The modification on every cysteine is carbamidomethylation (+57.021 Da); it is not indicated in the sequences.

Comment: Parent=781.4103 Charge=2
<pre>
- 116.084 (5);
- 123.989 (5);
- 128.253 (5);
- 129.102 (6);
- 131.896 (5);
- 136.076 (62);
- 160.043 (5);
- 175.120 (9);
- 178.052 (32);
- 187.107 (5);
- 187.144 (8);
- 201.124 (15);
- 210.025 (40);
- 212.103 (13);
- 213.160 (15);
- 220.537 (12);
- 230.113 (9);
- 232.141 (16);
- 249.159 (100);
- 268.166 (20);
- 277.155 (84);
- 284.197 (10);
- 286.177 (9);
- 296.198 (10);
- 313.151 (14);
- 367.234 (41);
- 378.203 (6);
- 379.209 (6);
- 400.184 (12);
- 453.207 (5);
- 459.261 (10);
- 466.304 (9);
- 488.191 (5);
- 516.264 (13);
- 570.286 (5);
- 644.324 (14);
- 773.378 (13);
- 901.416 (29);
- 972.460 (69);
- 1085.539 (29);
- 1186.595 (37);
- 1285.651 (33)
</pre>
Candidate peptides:
1. YIVTLAQEQHFGR [0.99]
PTMs: none | Formula: C71H108N20O20 | Monoisotopic mass: 1560.8049 Da | Mass error: +0.7 ppm | Matched intensity: 69% | Bonds covered: 11 of 12 | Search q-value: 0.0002 | Neutral mass: 1560.806 Da | Stretches of unproven order: Y1-I2
Peaks accounted for:
<pre>
- 116.084 (5) ?;
- 123.989 (5) ?;
- 128.253 (5) ?;
- 129.102 (6) ?;
- 131.896 (5) ?;
- 136.076 (62) immonium Y;
- 160.043 (5) ?;
- 175.120 (9) y1;
- 178.052 (32) ?;
- 187.107 (5) ?;
- 187.144 (8) ?;
- 201.124 (15) internal VT;
- 210.025 (40) ?;
- 212.103 (13) ?;
- 213.160 (15) internal IV;
- 220.537 (12) ?;
- 230.113 (9) ?;
- 232.141 (16) y2;
- 249.159 (100) a2;
- 268.166 (20) internal TLA-H2O;
- 277.155 (84) b2;
- 284.197 (10) ?;
- 286.177 (9) internal TLA;
- 296.198 (10) ?;
- 313.151 (14) ?;
- 367.234 (41) ?;
- 378.203 (6) ?;
- 379.209 (6) y3;
- 400.184 (12) ?;
- 453.207 (5) ?;
- 459.261 (10) b4-H2O;
- 466.304 (9) ?;
- 488.191 (5) ?;
- 516.264 (13) y4;
- 570.286 (5) ?;
- 644.324 (14) y5;
- 773.378 (13) y6;
- 901.416 (29) y7;
- 972.460 (69) y8;
- 1085.539 (29) y9;
- 1186.595 (37) y10;
- 1285.651 (33) y11
</pre>

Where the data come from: Proteins were digested with trypsin. Instrument: Orbitrap Fusion. Peaks come from MaxQuant's processed lists, in which most multiply charged fragments are given as 1+.